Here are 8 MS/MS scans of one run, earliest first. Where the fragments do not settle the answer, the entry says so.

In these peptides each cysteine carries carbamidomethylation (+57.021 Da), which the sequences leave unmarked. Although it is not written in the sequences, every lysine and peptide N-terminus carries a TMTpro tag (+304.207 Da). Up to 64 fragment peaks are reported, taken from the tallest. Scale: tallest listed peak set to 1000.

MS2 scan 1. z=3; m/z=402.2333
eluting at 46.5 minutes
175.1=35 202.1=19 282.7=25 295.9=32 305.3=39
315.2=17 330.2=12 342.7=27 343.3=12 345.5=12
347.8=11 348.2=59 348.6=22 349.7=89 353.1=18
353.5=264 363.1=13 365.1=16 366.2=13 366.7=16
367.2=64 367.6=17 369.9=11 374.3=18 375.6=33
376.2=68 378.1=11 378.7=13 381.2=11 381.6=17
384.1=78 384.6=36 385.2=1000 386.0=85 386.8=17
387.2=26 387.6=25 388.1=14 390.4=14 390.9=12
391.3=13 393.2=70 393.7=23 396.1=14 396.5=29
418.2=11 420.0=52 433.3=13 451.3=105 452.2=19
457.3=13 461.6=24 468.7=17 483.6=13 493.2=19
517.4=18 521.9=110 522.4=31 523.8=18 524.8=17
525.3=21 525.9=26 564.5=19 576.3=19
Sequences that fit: unassigned

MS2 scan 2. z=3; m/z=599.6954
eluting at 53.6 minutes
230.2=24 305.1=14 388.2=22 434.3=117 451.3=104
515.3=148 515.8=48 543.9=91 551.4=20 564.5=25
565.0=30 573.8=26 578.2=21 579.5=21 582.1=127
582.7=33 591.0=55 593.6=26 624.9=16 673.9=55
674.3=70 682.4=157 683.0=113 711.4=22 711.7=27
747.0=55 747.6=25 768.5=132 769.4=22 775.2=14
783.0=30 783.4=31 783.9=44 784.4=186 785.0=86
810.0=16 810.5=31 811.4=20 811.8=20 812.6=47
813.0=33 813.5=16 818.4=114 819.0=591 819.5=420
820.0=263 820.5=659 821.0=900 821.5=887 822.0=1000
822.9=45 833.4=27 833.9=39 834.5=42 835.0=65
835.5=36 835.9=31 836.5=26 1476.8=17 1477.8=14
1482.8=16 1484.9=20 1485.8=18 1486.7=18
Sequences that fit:
* EYKGPYK - 0.90
PTMs: only the fixed ones
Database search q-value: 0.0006
Peak identities:
230.2=24[unknown] 305.1=14[unknown] 388.2=22[unknown] 434.3=117[b1] 451.3=104[y1]
515.3=148[b3^2] 515.8=48[unknown] 543.9=91[b4^2] 551.4=20[unknown] 564.5=25[unknown]
565.0=30[unknown] 573.8=26[unknown] 578.2=21[unknown] 579.5=21[unknown] 582.1=127[unknown]
582.7=33[unknown] 591.0=55[unknown] 593.6=26[unknown] 624.9=16[unknown] 673.9=55[unknown]
674.3=70[unknown] 682.4=157[y6^2] 683.0=113[unknown] 711.4=22[y3] 711.7=27[unknown]
747.0=55[unknown] 747.6=25[unknown] 768.5=132[y4] 769.4=22[y4 M+1] 775.2=14[unknown]
783.0=30[unknown] 783.4=31[unknown] 783.9=44[unknown] 784.4=186[unknown] 785.0=86[unknown]
810.0=16[unknown] 810.5=31[unknown] 811.4=20[unknown] 811.8=20[unknown] 812.6=47[unknown]
813.0=33[unknown] 813.5=16[unknown] 818.4=114[unknown] 819.0=591[unknown] 819.5=420[unknown]
820.0=263[unknown] 820.5=659[unknown] 821.0=900[unknown] 821.5=887[unknown] 822.0=1000[unknown]
822.9=45[unknown] 833.4=27[unknown] 833.9=39[unknown] 834.5=42[unknown] 835.0=65[unknown]
835.5=36[unknown] 835.9=31[unknown] 836.5=26[unknown] 1476.8=17[unknown] 1477.8=14[unknown]
1482.8=16[unknown] 1484.9=20[unknown] 1485.8=18[unknown] 1486.7=18[unknown]

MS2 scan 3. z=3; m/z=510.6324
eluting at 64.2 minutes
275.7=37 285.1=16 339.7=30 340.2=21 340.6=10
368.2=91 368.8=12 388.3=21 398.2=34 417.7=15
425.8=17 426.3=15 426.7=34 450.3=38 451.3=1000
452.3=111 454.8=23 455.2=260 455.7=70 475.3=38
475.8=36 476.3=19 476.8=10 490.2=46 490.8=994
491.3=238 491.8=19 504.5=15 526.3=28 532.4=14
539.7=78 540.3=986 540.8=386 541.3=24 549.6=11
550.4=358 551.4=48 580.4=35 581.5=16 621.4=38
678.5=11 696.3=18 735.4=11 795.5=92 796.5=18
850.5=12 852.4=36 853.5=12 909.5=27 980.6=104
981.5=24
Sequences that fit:
* DEFVGGAVK - 0.99
PTMs: only the fixed ones
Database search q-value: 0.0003
Organism: Streptomyces formicae
Peak identities:
275.7=37[unknown] 285.1=16[unknown] 339.7=30[y4^2] 340.2=21[unknown] 340.6=10[unknown]
368.2=91[y5^2] 368.8=12[unknown] 388.3=21[unknown] 398.2=34[b4^2] 417.7=15[unknown]
425.8=17[unknown] 426.3=15[unknown] 426.7=34[b5^2] 450.3=38[unknown] 451.3=1000[y1]
452.3=111[y1 M+1] 454.8=23[unknown] 455.2=260[b6^2] 455.7=70[unknown] 475.3=38[unknown]
475.8=36[unknown] 476.3=19[unknown] 476.8=10[unknown] 490.2=46[unknown] 490.8=994[b7^2]
491.3=238[y7^2] 491.8=19[unknown] 504.5=15[unknown] 526.3=28[unknown] 532.4=14[unknown]
539.7=78[unknown] 540.3=986[b8^2] 540.8=386[unknown] 541.3=24[unknown] 549.6=11[unknown]
550.4=358[y2] 551.4=48[y2 M+1] 580.4=35[unknown] 581.5=16[unknown] 621.4=38[y3]
678.5=11[y4] 696.3=18[unknown] 735.4=11[y5] 795.5=92[b4] 796.5=18[b4 M+1]
850.5=12[unknown] 852.4=36[b5] 853.5=12[b5 M+1] 909.5=27[b6] 980.6=104[b7]
981.5=24[unknown]

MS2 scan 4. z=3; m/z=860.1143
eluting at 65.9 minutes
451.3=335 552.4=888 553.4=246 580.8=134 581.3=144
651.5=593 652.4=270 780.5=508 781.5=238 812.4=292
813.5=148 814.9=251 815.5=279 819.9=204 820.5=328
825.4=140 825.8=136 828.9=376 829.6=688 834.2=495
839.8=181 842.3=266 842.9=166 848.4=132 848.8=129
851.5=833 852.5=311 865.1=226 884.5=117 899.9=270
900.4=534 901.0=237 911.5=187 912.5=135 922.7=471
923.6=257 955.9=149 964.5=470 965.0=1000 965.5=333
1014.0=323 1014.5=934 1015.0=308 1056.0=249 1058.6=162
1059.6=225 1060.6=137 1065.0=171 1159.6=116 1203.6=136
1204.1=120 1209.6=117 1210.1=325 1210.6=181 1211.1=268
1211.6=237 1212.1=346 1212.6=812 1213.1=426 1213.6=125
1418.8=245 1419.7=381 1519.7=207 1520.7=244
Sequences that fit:
* QYTDVFTGSDTHAAEVTK - 0.99
PTMs: only the fixed ones
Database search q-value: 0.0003
Organism: Streptomyces formicae
Peak identities:
451.3=335[y1] 552.4=888[y2] 553.4=246[y2 M+1] 580.8=134[unknown] 581.3=144[unknown]
651.5=593[y3] 652.4=270[unknown] 780.5=508[y4] 781.5=238[y4 M+1] 812.4=292[b4]
813.5=148[b4 M+1] 814.9=251[unknown] 815.5=279[unknown] 819.9=204[b12-H2O^2] 820.5=328[unknown]
825.4=140[unknown] 825.8=136[unknown] 828.9=376[b12^2] 829.6=688[unknown] 834.2=495[y13^2]
839.8=181[unknown] 842.3=266[unknown] 842.9=166[unknown] 848.4=132[unknown] 848.8=129[unknown]
851.5=833[y5] 852.5=311[y5 M+1] 865.1=226[unknown] 884.5=117[unknown] 899.9=270[unknown]
900.4=534[b14^2] 901.0=237[unknown] 911.5=187[b5] 912.5=135[b5 M+1] 922.7=471[y6]
923.6=257[y6 M+1] 955.9=149[unknown] 964.5=470[b15^2] 965.0=1000[unknown] 965.5=333[unknown]
1014.0=323[b16^2] 1014.5=934[unknown] 1015.0=308[unknown] 1056.0=249[b17-NH3^2 or b17-H2O^2] 1058.6=162[b6]
1059.6=225[y7] 1060.6=137[y7 M+1] 1065.0=171[unknown] 1159.6=116[b7] 1203.6=136[unknown]
1204.1=120[unknown] 1209.6=117[unknown] 1210.1=325[unknown] 1210.6=181[unknown] 1211.1=268[unknown]
1211.6=237[unknown] 1212.1=346[unknown] 1212.6=812[unknown] 1213.1=426[unknown] 1213.6=125[unknown]
1418.8=245[b10] 1419.7=381[y11] 1519.7=207[b11] 1520.7=244[y12]

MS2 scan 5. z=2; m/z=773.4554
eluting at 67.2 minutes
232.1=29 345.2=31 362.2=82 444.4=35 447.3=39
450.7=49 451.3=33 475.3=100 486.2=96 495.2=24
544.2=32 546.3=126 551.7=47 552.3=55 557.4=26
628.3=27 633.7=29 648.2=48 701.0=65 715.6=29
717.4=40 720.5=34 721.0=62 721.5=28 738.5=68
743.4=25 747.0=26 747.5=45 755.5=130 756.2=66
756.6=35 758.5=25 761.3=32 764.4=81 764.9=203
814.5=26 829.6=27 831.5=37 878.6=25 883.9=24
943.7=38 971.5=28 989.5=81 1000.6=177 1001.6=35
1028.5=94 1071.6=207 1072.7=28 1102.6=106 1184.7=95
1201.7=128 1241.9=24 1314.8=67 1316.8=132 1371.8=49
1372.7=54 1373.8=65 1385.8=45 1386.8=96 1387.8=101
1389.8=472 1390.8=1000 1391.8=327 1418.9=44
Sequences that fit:
* GLAGNNSALVLGR - 0.99
PTMs: only the fixed ones
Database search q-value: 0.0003
Organism: Streptomyces formicae
Peak identities:
232.1=29[y2] 345.2=31[y3] 362.2=82[b1] 444.4=35[y4] 447.3=39[a2]
450.7=49[unknown] 451.3=33[unknown] 475.3=100[b2] 486.2=96[unknown] 495.2=24[unknown]
544.2=32[unknown] 546.3=126[b3] 551.7=47[unknown] 552.3=55[unknown] 557.4=26[y5]
628.3=27[y6] 633.7=29[unknown] 648.2=48[unknown] 701.0=65[unknown] 715.6=29[unknown]
717.4=40[b5] 720.5=34[unknown] 721.0=62[unknown] 721.5=28[unknown] 738.5=68[unknown]
743.4=25[unknown] 747.0=26[unknown] 747.5=45[unknown] 755.5=130[unknown] 756.2=66[unknown]
756.6=35[unknown] 758.5=25[unknown] 761.3=32[unknown] 764.4=81[parent-H2O^2] 764.9=203[unknown]
814.5=26[b6-NH3] 829.6=27[y8] 831.5=37[b6] 878.6=25[unknown] 883.9=24[unknown]
943.7=38[y9] 971.5=28[b8-H2O] 989.5=81[b8] 1000.6=177[y10] 1001.6=35[y10 M+1]
1028.5=94[unknown] 1071.6=207[y11] 1072.7=28[y11 M+1] 1102.6=106[b9] 1184.7=95[y12]
1201.7=128[b10] 1241.9=24[unknown] 1314.8=67[b11] 1316.8=132[unknown] 1371.8=49[b12]
1372.7=54[unknown] 1373.8=65[unknown] 1385.8=45[unknown] 1386.8=96[unknown] 1387.8=101[unknown]
1389.8=472[unknown] 1390.8=1000[unknown] 1391.8=327[unknown] 1418.9=44[unknown]

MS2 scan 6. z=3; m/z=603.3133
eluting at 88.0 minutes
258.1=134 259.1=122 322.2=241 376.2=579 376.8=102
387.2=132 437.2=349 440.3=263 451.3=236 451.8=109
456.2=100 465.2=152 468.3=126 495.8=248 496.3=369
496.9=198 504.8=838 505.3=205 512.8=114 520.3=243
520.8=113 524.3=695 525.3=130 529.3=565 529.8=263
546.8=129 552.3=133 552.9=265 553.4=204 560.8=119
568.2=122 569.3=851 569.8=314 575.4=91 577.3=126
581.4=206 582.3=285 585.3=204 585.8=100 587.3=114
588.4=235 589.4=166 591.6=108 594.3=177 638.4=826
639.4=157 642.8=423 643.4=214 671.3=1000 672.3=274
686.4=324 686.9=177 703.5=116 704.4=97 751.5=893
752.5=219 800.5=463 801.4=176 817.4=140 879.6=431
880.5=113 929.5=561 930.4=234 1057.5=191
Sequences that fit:
* YLGIQEEFSDFR - 0.99
PTMs: only the fixed ones
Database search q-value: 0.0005
Organism: Streptomyces formicae
Peak identities:
258.1=134[unknown] 259.1=122[unknown] 322.2=241[y2] 376.2=579[unknown] 376.8=102[unknown]
387.2=132[unknown] 437.2=349[y3] 440.3=263[a1 or b5^2] 451.3=236[unknown] 451.8=109[unknown]
456.2=100[unknown] 465.2=152[y7^2] 468.3=126[b1] 495.8=248[b6-H2O^2] 496.3=369[unknown]
496.9=198[unknown] 504.8=838[b6^2] 505.3=205[unknown] 512.8=114[unknown] 520.3=243[unknown]
520.8=113[unknown] 524.3=695[y4] 525.3=130[y4 M+1] 529.3=565[y8^2] 529.8=263[unknown]
546.8=129[unknown] 552.3=133[unknown] 552.9=265[unknown] 553.4=204[a2] 560.8=119[unknown]
568.2=122[unknown] 569.3=851[b7^2] 569.8=314[unknown] 575.4=91[unknown] 577.3=126[unknown]
581.4=206[b2] 582.3=285[unknown] 585.3=204[unknown] 585.8=100[y9^2] 587.3=114[unknown]
588.4=235[unknown] 589.4=166[unknown] 591.6=108[unknown] 594.3=177[unknown] 638.4=826[b3]
639.4=157[b3 M+1] 642.8=423[b8^2] 643.4=214[unknown] 671.3=1000[y5] 672.3=274[y5 M+1]
686.4=324[b9^2] 686.9=177[unknown] 703.5=116[unknown] 704.4=97[unknown] 751.5=893[b4]
752.5=219[b4 M+1] 800.5=463[y6] 801.4=176[y6 M+1] 817.4=140[b11^2] 879.6=431[b5]
880.5=113[b5 M+1] 929.5=561[y7] 930.4=234[y7 M+1] 1057.5=191[y8]

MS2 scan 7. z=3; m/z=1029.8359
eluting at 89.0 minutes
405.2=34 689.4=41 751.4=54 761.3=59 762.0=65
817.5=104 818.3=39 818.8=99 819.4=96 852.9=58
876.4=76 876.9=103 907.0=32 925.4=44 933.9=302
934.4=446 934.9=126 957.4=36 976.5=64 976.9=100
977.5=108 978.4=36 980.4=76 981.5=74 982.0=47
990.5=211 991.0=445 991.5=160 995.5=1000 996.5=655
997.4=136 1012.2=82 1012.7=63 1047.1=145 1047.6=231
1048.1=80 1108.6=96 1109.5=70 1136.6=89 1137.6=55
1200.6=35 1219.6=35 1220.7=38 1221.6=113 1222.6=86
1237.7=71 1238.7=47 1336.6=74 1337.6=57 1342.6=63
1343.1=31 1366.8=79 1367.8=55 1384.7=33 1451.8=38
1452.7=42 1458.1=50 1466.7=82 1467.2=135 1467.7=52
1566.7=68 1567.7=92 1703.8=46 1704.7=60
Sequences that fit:
* LAEAGAYGVTFHDDDLIPFGSSDTER - 0.99
PTMs: only the fixed ones
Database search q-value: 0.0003
Organism: Streptomyces formicae
Peak identities:
405.2=34[y3] 689.4=41[b4] 751.4=54[y7] 761.3=59[b12^2] 762.0=65[unknown]
817.5=104[b6] 818.3=39[b6 M+1] 818.8=99[b13^2] 819.4=96[unknown] 852.9=58[y15^2]
876.4=76[b14^2] 876.9=103[unknown] 907.0=32[unknown] 925.4=44[unknown] 933.9=302[unknown]
934.4=446[b15^2] 934.9=126[unknown] 957.4=36[unknown] 976.5=64[y17^2] 976.9=100[unknown]
977.5=108[unknown] 978.4=36[unknown] 980.4=76[b7] 981.5=74[unknown] 982.0=47[unknown]
990.5=211[unknown] 991.0=445[b16^2] 991.5=160[unknown] 995.5=1000[y9] 996.5=655[y9 M+1]
997.4=136[unknown] 1012.2=82[unknown] 1012.7=63[unknown] 1047.1=145[b17^2] 1047.6=231[unknown]
1048.1=80[unknown] 1108.6=96[y10] 1109.5=70[y10 M+1] 1136.6=89[b9] 1137.6=55[b9 M+1]
1200.6=35[unknown] 1219.6=35[b10-H2O] 1220.7=38[unknown] 1221.6=113[y11] 1222.6=86[y11 M+1]
1237.7=71[b10] 1238.7=47[b10 M+1] 1336.6=74[y12] 1337.6=57[y12 M+1] 1342.6=63[b23^2]
1343.1=31[unknown] 1366.8=79[b11-H2O] 1367.8=55[b11-H2O M+1] 1384.7=33[b11] 1451.8=38[y13]
1452.7=42[y13 M+1] 1458.1=50[unknown] 1466.7=82[unknown] 1467.2=135[unknown] 1467.7=52[unknown]
1566.7=68[y14] 1567.7=92[unknown] 1703.8=46[y15] 1704.7=60[y15 M+1]

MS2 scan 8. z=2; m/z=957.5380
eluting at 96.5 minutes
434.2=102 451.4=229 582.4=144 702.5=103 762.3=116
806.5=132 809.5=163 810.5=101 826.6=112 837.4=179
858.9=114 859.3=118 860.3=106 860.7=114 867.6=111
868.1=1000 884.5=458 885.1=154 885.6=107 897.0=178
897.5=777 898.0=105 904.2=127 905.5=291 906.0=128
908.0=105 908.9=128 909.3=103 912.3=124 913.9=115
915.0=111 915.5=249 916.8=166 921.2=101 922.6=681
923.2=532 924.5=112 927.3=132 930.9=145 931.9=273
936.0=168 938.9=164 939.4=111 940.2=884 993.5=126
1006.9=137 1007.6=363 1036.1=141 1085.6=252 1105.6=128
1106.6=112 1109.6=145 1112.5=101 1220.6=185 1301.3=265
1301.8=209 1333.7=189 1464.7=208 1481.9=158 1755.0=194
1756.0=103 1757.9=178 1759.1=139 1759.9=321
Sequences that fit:
* EWGESVLNLMK - 0.90
PTMs: only the fixed ones
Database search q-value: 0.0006
Organism: Streptomyces formicae
Peak identities:
434.2=102[b1] 451.4=229[y1] 582.4=144[y2] 702.5=103[unknown] 762.3=116[unknown]
806.5=132[b4] 809.5=163[y4] 810.5=101[y4 M+1] 826.6=112[unknown] 837.4=179[unknown]
858.9=114[unknown] 859.3=118[unknown] 860.3=106[unknown] 860.7=114[unknown] 867.6=111[unknown]
868.1=1000[unknown] 884.5=458[unknown] 885.1=154[unknown] 885.6=107[unknown] 897.0=178[unknown]
897.5=777[unknown] 898.0=105[unknown] 904.2=127[unknown] 905.5=291[y5-NH3] 906.0=128[unknown]
908.0=105[unknown] 908.9=128[unknown] 909.3=103[unknown] 912.3=124[unknown] 913.9=115[unknown]
915.0=111[unknown] 915.5=249[unknown] 916.8=166[unknown] 921.2=101[unknown] 922.6=681[y5]
923.2=532[unknown] 924.5=112[unknown] 927.3=132[unknown] 930.9=145[unknown] 931.9=273[unknown]
936.0=168[unknown] 938.9=164[unknown] 939.4=111[unknown] 940.2=884[unknown] 993.5=126[unknown]
1006.9=137[unknown] 1007.6=363[unknown] 1036.1=141[unknown] 1085.6=252[unknown] 1105.6=128[b7]
1106.6=112[b7 M+1] 1109.6=145[unknown] 1112.5=101[unknown] 1220.6=185[y8-NH3] 1301.3=265[unknown]
1301.8=209[unknown] 1333.7=189[unknown] 1464.7=208[unknown] 1481.9=158[unknown] 1755.0=194[unknown]
1756.0=103[unknown] 1757.9=178[unknown] 1759.1=139[unknown] 1759.9=321[unknown]

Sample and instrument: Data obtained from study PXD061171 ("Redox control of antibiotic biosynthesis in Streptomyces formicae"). Biological source: Streptomyces formicae. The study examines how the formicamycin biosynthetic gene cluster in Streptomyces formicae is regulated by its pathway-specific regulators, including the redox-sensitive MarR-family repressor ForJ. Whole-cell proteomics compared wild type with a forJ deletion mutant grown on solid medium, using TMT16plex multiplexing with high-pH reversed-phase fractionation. Digestion was done with trypsin. Which instrument and fragmentation? Orbitrap Eclipse and CID. Fragments were measured at unit resolution, so match them within 0.5 m/z.